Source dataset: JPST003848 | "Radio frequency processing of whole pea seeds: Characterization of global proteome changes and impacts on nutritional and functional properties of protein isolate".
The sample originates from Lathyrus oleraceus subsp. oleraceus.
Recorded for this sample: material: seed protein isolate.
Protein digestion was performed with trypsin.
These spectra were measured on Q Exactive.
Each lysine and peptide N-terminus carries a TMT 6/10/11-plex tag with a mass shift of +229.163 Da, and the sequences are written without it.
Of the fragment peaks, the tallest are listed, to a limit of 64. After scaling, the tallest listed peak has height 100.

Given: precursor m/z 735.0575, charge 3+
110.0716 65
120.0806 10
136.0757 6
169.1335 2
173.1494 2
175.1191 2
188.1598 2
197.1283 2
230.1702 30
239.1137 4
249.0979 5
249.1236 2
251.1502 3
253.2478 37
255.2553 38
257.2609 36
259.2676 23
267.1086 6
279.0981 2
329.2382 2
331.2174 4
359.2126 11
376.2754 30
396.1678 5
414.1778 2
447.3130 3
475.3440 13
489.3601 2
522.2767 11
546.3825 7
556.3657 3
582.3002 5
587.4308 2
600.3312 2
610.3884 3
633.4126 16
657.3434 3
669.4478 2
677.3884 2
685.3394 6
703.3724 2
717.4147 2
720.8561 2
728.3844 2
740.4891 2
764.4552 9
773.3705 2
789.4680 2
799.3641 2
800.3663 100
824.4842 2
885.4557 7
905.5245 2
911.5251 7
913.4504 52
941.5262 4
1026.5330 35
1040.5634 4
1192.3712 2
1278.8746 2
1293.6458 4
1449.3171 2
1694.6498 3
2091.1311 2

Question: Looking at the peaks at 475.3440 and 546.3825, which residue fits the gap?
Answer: It works out to 71.0385, which fits alanine (A) (residue mass 71.0371).

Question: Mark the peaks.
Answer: {"376.2754": "y1+ +K", "475.3440": "y2+ +V", "546.3825": "y3+ +A", "633.4126": "y4+ +S", "764.4552": "y5+ +M", "911.5251": "y6+ +F", "1040.5634": "y7+ +E", "359.2126": "b1+ +E", "522.2767": "b2+ +Y", "685.3394": "b3+ +Y", "800.3663": "b4+ +D", "913.4504": "b5+ +L", "1026.5330": "b6+ +L", "582.3002": "b7++ +H", "331.2174": "a1+", "657.3434": "a3+", "885.4557": "a5+", "239.1137": "internal HE-CO", "249.0979": "internal HE-H2O", "251.1502": "internal LH", "267.1086": "internal HE", "279.0981": "internal YD", "396.1678": "internal HEF-H2O", "414.1778": "internal HEF", "110.0716": "Imm-H", "120.0806": "Imm-F", "136.0757": "Imm-Y", "230.1702": "whole tag"}

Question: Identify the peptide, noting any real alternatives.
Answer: EYYDLLHEFMSAVK
Confidence in the match: 0.99

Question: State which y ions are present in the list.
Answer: y1, y2, y3, y4, y5, y6 and y7.